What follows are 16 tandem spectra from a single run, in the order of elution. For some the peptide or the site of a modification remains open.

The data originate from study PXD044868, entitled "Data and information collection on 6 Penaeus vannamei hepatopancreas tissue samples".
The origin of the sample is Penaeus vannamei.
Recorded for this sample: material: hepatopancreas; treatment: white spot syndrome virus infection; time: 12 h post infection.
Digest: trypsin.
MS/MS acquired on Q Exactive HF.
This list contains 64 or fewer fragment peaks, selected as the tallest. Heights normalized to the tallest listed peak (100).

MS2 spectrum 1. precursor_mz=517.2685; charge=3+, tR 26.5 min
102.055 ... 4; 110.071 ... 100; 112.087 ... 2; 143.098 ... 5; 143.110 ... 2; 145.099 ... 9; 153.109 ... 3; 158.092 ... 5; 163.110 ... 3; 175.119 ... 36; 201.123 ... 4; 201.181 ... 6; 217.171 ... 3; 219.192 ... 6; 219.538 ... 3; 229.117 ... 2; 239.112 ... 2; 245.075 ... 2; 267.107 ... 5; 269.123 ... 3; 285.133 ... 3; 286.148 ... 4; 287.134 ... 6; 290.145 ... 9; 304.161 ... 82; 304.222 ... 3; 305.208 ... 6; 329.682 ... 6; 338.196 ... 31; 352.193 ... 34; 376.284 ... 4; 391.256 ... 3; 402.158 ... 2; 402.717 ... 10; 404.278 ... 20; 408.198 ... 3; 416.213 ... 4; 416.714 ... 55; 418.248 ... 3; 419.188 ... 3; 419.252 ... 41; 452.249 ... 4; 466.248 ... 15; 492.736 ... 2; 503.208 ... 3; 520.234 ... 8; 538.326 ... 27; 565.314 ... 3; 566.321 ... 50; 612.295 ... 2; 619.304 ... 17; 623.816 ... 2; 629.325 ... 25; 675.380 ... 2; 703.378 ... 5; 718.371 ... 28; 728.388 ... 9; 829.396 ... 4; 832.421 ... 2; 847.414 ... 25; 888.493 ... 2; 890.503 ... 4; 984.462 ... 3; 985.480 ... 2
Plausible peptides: not identified

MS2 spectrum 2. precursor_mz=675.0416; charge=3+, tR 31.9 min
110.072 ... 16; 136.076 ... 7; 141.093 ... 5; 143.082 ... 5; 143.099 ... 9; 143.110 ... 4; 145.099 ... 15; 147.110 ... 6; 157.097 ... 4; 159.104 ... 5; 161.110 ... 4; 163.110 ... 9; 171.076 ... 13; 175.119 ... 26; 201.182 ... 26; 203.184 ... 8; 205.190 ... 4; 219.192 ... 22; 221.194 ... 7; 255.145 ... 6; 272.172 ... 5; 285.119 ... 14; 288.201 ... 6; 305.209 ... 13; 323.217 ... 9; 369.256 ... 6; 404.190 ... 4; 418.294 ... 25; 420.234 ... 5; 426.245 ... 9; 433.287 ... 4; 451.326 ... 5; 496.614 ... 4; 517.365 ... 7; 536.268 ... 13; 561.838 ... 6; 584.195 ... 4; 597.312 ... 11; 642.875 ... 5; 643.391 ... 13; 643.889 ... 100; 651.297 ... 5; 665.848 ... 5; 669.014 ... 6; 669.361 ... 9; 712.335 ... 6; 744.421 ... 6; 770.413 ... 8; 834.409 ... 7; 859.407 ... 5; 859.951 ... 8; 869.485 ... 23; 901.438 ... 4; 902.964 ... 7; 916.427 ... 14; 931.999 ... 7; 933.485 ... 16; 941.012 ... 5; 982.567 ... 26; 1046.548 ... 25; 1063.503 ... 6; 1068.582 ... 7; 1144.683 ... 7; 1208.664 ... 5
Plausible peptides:
1. (itraq8)-K(itraq8)QQELHDMMVR, 0.75
Marked peaks: 175.119 y1, 110.072 imm(H), 536.268 y4, 669.361 prec-NH3^3+, 369.256 b1^2+, 561.838 b4^2+, 744.421 b7^2+, 651.297 y5, 433.287 b2^2+, 901.438 y7

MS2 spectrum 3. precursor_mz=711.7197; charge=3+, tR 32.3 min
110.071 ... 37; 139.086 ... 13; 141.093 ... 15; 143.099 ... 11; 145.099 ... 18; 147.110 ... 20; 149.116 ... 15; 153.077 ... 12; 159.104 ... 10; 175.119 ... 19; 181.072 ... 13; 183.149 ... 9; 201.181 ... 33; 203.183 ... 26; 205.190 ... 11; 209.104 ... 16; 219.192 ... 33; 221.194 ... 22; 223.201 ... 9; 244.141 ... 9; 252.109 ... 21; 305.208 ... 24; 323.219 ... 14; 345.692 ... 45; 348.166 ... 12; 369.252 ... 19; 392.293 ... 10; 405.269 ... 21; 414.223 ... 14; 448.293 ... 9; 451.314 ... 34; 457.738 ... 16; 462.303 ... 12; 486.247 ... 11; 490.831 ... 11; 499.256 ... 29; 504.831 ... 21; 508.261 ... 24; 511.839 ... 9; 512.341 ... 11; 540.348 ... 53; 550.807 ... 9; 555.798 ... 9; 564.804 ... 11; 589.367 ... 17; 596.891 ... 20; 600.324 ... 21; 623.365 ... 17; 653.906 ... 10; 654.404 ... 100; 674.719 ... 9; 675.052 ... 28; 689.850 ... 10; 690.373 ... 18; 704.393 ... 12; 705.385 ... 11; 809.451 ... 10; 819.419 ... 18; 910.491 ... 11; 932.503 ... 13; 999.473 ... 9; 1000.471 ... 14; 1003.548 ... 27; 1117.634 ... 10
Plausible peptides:
1. (itraq8)-RNDHSTIAIDDVTITR at M+2, 0.99
Marked peaks: 345.692 b3^2+, 110.071 imm(H), 499.256 b6-H2O^2+, 1003.548 y9, 508.261 b6^2+, 600.324 b8^2+, 175.119 y1, 690.373 b3, 819.419 y7, 589.367 y5, 457.738 b5^2+, 414.223 b4^2+, 932.503 y8, 704.393 y6, 705.385 prec-NH3^3+, 564.804 b7^2+, 555.798 b7-H2O^2+

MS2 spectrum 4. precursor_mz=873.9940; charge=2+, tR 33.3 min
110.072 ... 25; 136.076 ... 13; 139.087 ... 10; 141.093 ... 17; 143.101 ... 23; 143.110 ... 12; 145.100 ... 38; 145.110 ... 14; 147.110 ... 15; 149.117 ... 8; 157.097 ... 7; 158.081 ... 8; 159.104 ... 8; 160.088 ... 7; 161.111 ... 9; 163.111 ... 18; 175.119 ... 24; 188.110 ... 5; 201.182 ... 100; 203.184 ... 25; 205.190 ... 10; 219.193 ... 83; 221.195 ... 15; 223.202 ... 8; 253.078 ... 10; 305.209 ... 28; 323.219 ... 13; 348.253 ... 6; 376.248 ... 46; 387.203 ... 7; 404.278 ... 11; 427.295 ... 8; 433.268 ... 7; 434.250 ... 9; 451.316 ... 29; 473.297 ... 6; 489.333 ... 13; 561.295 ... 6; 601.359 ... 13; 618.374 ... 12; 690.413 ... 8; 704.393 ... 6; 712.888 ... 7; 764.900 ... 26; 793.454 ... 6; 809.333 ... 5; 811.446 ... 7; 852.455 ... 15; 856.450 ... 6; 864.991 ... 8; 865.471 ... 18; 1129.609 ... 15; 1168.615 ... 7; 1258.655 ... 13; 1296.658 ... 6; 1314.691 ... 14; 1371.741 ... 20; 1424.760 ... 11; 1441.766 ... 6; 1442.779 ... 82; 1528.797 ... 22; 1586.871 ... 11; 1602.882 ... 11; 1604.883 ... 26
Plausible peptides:
1. (itraq8)-ALESQLAEQK(itraq8) plus a sodium ion in place of a proton (+21.982 Da), site not determined, 0.90
Marked peaks: 376.248 b1, 451.316 y1, 305.209 whole tag, 1371.741 y9, 865.471 prec-NH3^2+, 1129.609 y7, 489.333 b2, 1258.655 y8, 618.374 b3, 864.991 prec-H2O^2+, 1168.615 b8, 1296.658 b9, 348.253 a1

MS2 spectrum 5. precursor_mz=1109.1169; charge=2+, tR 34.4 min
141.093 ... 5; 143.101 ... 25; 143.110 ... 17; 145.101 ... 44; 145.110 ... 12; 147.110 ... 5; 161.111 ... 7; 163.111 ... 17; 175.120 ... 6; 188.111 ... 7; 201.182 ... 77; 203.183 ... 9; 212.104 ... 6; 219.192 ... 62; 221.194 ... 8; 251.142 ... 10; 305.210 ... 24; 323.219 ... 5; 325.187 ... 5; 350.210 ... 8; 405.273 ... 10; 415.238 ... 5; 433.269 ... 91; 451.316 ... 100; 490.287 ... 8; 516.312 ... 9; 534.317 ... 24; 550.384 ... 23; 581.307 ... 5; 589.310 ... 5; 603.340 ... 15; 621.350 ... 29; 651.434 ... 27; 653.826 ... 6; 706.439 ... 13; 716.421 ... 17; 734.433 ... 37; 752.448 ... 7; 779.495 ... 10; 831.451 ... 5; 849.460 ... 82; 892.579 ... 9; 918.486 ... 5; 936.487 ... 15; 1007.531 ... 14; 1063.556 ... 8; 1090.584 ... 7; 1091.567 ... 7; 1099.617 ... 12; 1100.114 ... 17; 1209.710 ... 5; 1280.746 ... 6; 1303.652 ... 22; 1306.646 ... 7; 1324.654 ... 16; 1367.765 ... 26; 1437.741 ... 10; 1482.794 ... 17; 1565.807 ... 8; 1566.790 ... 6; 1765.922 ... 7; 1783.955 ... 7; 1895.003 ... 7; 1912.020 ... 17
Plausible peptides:
1. (itraq8)-QTSLN(deam)SATSELQTVK(itraq8) at M+1, 0.90
Marked peaks: 451.316 y1, 433.269 b1, 849.460 b5, 734.433 b4, 621.350 b3, 651.434 y3, 1367.765 y10, 305.210 whole tag, 534.317 b2, 550.384 y2, 716.421 b4-H2O, 1100.114 prec-NH3^2+, 1482.794 y11, 1324.654 b10, 603.340 b3-H2O, 936.487 b6, 1007.531 b7, 706.439 a4, 1099.617 prec-H2O^2+, 779.495 y4, 1437.741 b11, 405.273 a1, 892.579 y5, 516.312 b2-H2O, 1565.807 b12, 1765.922 b14, 1783.955 y14, 1090.584 b8-H2O, 1306.646 b10-H2O, 1091.567 b8-NH3, 1280.746 y9, 1209.710 y8, 831.451 b5-H2O, 918.486 b6-H2O

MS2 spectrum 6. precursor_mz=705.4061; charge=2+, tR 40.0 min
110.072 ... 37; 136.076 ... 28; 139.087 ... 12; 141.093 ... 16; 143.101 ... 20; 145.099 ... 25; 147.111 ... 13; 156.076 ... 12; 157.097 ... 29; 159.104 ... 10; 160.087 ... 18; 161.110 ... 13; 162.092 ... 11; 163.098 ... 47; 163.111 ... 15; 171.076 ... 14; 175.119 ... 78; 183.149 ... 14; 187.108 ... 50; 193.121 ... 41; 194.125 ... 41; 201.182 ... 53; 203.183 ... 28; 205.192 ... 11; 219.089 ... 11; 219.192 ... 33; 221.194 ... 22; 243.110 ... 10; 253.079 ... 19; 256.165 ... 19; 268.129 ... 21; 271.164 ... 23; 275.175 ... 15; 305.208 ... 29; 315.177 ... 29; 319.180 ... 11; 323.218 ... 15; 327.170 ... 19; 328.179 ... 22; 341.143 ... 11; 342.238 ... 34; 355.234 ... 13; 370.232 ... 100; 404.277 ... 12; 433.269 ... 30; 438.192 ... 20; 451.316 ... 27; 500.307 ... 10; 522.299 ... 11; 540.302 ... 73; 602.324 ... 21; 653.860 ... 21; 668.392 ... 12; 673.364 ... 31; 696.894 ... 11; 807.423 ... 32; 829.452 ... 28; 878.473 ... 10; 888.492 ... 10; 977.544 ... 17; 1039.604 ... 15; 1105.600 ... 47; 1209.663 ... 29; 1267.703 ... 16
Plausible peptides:
1. (itraq8)-QVNLEYLAR, 0.50
Marked peaks: 175.119 y1, 433.269 b1, 136.076 imm(Y), 977.544 y8, 522.299 y4, 696.894 prec-NH3^2+, 888.492 b5, 878.473 y7

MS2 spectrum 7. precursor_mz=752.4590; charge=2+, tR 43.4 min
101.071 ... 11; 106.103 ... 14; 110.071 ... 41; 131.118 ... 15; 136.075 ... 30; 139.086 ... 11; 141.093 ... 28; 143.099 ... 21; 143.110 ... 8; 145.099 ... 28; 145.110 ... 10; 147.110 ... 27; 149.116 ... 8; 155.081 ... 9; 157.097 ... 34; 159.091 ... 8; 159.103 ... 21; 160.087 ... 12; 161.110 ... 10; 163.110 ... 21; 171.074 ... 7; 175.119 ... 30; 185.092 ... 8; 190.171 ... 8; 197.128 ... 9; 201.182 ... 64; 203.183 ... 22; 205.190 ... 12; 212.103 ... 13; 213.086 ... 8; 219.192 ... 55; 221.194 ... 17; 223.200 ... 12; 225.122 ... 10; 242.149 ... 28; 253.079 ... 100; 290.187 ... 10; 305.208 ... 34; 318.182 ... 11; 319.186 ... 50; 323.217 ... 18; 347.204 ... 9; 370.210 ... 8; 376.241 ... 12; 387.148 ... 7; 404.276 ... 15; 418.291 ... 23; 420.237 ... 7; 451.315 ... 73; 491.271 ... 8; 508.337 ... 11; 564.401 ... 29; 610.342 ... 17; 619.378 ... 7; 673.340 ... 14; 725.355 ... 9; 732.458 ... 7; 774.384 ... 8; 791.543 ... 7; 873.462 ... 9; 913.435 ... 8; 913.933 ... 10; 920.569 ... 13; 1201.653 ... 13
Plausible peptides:
1. LQQTIENLLK(itraq8), 0.80
Marked peaks: 451.315 y1, 564.401 y2, 242.149 b2, 920.569 y5, 101.071 imm(Q), 225.122 b2-NH3, 370.210 b3, 791.543 y4

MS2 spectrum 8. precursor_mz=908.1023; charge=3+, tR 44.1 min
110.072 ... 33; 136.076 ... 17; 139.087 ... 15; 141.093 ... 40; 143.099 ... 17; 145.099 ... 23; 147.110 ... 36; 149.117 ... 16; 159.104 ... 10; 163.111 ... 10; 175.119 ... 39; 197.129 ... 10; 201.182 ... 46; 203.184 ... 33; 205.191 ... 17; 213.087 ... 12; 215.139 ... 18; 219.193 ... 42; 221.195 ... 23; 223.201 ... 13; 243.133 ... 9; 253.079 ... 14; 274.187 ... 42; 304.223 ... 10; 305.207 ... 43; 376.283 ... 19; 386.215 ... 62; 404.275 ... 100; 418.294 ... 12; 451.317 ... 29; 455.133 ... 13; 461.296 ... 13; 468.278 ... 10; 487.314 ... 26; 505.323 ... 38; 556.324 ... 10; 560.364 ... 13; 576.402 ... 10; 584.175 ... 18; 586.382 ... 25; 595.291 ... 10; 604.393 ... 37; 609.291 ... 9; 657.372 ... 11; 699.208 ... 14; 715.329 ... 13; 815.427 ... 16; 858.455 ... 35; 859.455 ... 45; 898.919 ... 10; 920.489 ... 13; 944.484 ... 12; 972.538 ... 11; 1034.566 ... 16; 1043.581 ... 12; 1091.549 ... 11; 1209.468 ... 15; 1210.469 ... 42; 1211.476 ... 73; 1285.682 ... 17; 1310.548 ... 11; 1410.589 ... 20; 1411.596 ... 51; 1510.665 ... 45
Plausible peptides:
1. (itraq8)-YFGFTHC(cam)PDVC(cam)PDELEK(itraq8), 0.40
Marked peaks: 110.072 imm(H), 451.317 y1, 136.076 imm(Y), 1034.566 y6, 920.489 b5, 715.329 b9^2+, 468.278 b1, 609.291 b7^2+

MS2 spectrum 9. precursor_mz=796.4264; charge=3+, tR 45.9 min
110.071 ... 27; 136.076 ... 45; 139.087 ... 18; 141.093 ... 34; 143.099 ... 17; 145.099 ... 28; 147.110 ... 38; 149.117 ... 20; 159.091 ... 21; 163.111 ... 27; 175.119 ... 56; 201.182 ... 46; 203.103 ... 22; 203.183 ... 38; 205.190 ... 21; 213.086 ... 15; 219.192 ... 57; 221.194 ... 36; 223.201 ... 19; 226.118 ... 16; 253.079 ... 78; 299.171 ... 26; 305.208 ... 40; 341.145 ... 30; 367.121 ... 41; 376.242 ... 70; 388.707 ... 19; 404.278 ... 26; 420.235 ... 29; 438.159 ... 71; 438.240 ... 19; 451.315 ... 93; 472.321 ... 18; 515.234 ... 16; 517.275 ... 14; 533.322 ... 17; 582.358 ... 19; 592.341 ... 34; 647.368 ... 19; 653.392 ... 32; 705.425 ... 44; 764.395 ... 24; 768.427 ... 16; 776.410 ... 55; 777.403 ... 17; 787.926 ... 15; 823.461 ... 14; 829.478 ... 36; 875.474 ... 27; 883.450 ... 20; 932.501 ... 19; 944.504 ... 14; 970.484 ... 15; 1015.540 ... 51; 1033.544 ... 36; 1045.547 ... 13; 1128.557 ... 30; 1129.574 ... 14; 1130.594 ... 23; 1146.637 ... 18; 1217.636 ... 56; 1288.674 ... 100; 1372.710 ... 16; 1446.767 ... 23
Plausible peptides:
1. (itraq8)-DLNEVGTIIGTSN(deam)DAMK(itraq8), 0.99
Marked peaks: 451.315 y1, 776.410 b4, 1015.540 b7-H2O, 1033.544 b7, 653.392 y3, 1128.557 y8, 420.235 b1, 875.474 b5, 883.450 y5, 582.358 y2, 647.368 b3, 932.501 b6, 1146.637 b8, 533.322 b2, 768.427 y4, 970.484 y6

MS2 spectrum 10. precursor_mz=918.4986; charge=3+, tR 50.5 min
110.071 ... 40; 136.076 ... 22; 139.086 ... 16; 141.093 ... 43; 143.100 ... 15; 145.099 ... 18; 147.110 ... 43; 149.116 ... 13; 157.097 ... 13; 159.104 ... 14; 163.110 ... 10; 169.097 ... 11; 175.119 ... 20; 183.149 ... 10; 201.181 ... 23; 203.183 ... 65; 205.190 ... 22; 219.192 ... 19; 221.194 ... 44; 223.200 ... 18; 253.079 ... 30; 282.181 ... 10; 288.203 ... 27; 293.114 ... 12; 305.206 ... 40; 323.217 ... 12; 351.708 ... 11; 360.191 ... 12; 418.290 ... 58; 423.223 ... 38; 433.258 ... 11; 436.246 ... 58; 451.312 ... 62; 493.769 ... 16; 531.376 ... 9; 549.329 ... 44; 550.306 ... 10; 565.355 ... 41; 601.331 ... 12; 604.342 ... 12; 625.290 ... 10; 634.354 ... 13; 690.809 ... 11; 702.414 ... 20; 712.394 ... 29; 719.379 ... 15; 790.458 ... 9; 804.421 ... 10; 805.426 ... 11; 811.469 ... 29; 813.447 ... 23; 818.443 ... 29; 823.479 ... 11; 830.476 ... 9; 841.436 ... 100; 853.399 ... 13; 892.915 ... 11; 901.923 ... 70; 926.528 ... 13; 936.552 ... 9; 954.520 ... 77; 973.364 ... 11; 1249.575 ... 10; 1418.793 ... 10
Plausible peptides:
1. (itraq8)-GYGHVPALVSIGSEDGVPIPTDIR, 0.75
Marked peaks: 110.071 imm(H), 818.443 b5, 811.469 y7, 288.203 y2, 136.076 imm(Y), 175.119 y1, 493.769 b7^2+, 719.379 b4, 634.354 b10-H2O^2+, 601.331 y5, 360.191 b4^2+, 550.306 b8^2+

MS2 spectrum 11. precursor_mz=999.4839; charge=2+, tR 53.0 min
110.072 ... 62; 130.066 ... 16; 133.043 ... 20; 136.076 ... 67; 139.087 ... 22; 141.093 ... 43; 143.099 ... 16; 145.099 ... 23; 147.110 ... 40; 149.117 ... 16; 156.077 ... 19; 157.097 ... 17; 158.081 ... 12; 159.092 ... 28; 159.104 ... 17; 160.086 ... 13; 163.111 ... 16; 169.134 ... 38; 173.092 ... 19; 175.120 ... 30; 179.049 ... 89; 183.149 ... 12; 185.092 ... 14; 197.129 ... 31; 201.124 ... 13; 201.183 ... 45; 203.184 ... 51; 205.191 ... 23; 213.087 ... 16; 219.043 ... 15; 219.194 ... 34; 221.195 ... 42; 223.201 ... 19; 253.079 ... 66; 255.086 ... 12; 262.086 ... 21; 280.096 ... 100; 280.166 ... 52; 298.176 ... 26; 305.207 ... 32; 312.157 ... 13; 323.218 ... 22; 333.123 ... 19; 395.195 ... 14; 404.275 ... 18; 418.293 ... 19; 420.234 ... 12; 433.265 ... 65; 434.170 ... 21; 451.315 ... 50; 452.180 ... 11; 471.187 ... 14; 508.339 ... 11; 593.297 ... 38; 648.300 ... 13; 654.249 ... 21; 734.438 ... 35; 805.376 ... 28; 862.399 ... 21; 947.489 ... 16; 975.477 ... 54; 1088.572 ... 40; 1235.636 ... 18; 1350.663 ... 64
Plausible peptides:
1. (itraq8)-QC(cam)PDGLLFDPVTATC(cam), 0.99
Marked peaks: 280.096 y2, 179.049 y1, 433.265 b1, 1350.663 b9, 975.477 b6, 280.166 internal PVT-H2O, 1088.572 b7, 593.297 b2, 805.376 b4, 298.176 internal PVT, 862.399 b5, 262.086 y2-H2O, 434.170 y4-H2O, 133.043 imm(C(cam)), 333.123 y3-H2O, 1235.636 b8, 947.489 a6, 312.157 internal DPV, 648.300 y6, 452.180 y4

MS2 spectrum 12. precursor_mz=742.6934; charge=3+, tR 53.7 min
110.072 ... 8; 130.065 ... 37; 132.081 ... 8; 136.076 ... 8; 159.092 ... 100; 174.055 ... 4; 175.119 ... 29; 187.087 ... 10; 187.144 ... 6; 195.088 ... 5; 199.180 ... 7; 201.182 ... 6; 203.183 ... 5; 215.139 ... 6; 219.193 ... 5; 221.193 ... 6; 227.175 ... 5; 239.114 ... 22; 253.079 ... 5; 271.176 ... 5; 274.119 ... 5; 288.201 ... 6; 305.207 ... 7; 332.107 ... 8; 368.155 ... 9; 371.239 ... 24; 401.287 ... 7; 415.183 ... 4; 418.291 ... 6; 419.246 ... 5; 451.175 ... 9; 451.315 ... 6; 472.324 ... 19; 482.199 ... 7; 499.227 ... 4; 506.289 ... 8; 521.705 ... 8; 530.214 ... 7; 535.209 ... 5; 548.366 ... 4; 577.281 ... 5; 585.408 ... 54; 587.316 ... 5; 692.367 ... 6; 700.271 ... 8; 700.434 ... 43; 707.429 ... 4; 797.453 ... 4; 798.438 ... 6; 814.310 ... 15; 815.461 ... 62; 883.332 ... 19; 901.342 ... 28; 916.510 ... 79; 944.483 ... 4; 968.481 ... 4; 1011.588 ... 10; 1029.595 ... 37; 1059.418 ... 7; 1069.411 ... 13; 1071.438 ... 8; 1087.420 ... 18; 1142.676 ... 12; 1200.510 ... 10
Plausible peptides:
1. (itraq8)-NSWFENAEEDLTDPVR, 0.50
Marked peaks: 159.092 imm(W), 175.119 y1, 371.239 y3, 506.289 b2, 692.367 b3, 587.316 y5, 944.483 y8, 968.481 b5

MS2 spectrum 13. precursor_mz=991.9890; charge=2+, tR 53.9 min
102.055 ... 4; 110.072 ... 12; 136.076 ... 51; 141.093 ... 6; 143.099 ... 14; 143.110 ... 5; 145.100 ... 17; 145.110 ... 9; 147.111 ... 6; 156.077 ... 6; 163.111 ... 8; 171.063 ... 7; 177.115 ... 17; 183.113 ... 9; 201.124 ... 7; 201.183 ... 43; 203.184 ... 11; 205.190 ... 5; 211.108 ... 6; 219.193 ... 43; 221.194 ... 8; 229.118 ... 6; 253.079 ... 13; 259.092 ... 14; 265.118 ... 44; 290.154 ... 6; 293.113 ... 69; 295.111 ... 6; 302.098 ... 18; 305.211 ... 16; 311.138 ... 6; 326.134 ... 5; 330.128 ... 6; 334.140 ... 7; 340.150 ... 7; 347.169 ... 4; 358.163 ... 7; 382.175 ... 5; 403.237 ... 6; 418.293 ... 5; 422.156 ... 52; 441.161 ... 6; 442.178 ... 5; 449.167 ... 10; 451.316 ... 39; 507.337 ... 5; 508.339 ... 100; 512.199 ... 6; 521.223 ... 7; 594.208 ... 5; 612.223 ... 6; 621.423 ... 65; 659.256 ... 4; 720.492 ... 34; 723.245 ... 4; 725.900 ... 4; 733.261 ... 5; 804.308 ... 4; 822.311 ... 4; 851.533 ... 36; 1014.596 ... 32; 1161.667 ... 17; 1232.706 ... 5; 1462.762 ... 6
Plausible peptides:
1. YEEVDDAFYMVIGK(itraq8), 0.99
Marked peaks: 508.339 y2, 293.113 b2, 621.423 y3, 422.156 b3, 136.076 imm(Y), 265.118 a2, 451.316 y1, 851.533 y5, 720.492 y4, 1014.596 y6, 302.098 internal DDA, 1161.667 y7, 305.211 whole tag, 259.092 internal EE, 449.167 internal DDAF, 201.124 internal EV-CO, 334.140 internal DAF, 340.150 internal EEV-H2O, 358.163 internal EEV, 521.223 b4, 311.138 internal FY, 330.128 internal VDD, 1462.762 y10, 295.111 internal YM, 211.108 internal EV-H2O, 229.118 internal EV, 1232.706 y8, 442.178 internal FYM, 733.261 b6-H2O, 382.175 internal AFY, 822.311 b7, 804.308 b7-H2O, 102.055 imm(E)

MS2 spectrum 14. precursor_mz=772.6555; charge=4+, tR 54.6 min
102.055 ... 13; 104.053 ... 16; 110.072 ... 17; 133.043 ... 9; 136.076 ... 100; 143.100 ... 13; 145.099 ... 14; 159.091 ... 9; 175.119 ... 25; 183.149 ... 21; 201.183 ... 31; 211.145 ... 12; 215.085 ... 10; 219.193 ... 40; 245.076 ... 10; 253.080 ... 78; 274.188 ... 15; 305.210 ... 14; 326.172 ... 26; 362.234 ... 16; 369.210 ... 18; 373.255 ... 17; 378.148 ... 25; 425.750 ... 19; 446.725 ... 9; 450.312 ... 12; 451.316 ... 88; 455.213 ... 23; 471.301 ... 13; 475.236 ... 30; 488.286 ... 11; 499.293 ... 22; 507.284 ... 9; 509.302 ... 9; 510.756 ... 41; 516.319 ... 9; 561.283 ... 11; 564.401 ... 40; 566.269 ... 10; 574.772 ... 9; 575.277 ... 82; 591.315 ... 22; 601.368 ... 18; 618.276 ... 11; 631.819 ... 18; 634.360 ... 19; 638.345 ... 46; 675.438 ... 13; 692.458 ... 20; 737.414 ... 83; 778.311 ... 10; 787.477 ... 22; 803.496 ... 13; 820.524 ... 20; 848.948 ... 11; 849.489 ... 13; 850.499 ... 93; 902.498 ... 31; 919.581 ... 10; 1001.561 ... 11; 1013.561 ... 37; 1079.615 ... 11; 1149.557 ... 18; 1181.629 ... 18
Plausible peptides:
1. (itraq8)-GFEVIYM(ox)TEPIDEYC(cam)VQQLK(itraq8) at M+1, 0.85
Marked peaks: 136.076 imm(Y), 850.499 b5, 451.316 y1, 737.414 b4, 638.345 b3, 564.401 y2, 1013.561 b6, 326.172 internal PID, 455.213 internal EPID, 183.149 internal PI-CO, 692.458 y3, 820.524 y4, 362.234 b1, 104.053 imm(M), 274.188 y2-NH3^2+, 305.210 whole tag, 675.438 y3-NH3, 803.496 y4-NH3, 102.055 imm(E), 211.145 internal PI, 1079.615 y6, 848.948 y11^2+, 618.276 internal PIDEY, 919.581 y5, 245.076 internal DE, 778.311 internal PIDEYC(cam), 133.043 imm(C(cam)), 509.302 b2

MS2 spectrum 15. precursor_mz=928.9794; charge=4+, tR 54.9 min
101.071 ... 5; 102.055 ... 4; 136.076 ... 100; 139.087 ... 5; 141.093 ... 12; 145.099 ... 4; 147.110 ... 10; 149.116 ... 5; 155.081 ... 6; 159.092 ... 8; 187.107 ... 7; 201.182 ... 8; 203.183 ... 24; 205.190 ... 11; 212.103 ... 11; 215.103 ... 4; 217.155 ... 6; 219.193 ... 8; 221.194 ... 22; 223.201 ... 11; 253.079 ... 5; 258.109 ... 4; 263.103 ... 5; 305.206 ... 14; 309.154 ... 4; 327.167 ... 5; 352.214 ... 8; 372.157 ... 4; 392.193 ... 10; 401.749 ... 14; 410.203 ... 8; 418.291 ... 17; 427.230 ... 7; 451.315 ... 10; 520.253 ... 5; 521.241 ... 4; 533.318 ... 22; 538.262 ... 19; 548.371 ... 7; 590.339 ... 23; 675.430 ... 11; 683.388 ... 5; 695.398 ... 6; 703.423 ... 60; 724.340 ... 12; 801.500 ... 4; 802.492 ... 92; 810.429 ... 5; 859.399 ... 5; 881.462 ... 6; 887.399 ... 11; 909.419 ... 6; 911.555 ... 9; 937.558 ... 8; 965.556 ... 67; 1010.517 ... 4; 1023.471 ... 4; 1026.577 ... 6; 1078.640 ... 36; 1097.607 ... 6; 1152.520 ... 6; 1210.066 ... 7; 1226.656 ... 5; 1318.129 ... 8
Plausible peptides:
1. (itraq8)-IDGIVYLPGGPTQWGQNEQEEADK(itraq8)FDVV, 0.90
Marked peaks: 136.076 imm(Y), 802.492 b5, 965.556 b6, 703.423 b4, 1078.640 b7, 590.339 b3, 533.318 b2, 538.262 internal PGGPTQ, 418.291 b1, 675.430 a4, 212.103 internal PGG, 911.555 y5, 410.203 internal PGGPT, 937.558 a6, 1318.129 y21^2+, 159.092 imm(W), 187.107 internal DV-CO, 695.398 internal DK(itraq8)F, 1026.577 y6, 217.155 y2, 1097.607 y7, 155.081 internal PG, 327.167 internal PTQ, 263.103 internal FD, 1226.656 y8, 810.429 internal DK(itraq8)FD, 101.071 imm(Q), 215.103 internal DV, 309.154 internal PGGP, 258.109 internal EQ, 102.055 imm(E)

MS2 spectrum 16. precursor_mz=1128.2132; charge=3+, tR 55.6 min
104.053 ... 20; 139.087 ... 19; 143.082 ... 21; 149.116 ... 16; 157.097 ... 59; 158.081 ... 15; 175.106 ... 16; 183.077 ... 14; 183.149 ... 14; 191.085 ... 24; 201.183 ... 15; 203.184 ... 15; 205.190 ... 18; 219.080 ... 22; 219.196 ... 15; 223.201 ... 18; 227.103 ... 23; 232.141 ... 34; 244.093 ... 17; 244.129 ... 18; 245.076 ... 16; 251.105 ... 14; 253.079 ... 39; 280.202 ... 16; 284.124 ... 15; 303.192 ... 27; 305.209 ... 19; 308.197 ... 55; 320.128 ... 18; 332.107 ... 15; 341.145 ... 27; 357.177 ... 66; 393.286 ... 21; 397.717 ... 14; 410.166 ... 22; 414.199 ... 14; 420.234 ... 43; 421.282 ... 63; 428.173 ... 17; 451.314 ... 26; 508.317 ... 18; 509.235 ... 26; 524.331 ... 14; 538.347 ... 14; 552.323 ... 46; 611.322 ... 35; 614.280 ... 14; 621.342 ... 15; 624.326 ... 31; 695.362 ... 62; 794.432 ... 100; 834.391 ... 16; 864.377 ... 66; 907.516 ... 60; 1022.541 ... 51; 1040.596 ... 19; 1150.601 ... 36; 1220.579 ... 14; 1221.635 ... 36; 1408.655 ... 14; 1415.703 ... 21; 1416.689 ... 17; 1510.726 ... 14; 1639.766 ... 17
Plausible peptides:
1. (itraq8)-DGFAVLDQASSDELQSPPILMPEGGSVSMT, 0.90
Marked peaks: 794.432 b5, 864.377 y9, 357.177 internal LDQ, 421.282 internal PPIL, 695.362 b4, 907.516 b6, 308.197 internal PPI, 1022.541 b7, 420.234 b1, 1150.601 b8, 1221.635 b9, 624.326 b3, 341.145 internal PEGG, 104.053 imm(M), 305.209 whole tag, 320.128 y3-H2O, 244.129 internal GSV, 428.173 internal PEGGS, 244.093 internal EGG, 1639.766 b13, 284.124 internal PEG, 332.107 internal SDE, 251.105 y2, 1510.726 b12